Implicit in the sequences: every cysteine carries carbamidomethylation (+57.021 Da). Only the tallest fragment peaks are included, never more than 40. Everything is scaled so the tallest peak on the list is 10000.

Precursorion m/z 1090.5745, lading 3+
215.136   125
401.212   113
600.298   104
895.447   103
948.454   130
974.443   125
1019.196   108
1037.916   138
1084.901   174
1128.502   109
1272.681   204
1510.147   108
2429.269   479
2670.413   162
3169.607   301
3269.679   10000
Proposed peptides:
1. ITNAEAQIVEILNHLVTSNVAMVHEDAPLK 60%
Neutral mass: 3268.702 Da
Peak assignments: 2429.269 y22 | 2670.413 y24 | 1019.196 y28³⁺ | 215.136 b2 | 600.298 b6 | 1084.901 parent-NH3³⁺

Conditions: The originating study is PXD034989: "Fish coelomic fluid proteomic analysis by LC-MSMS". The proteins had been digested by trypsin. The spectra were recorded on timsTOF Pro.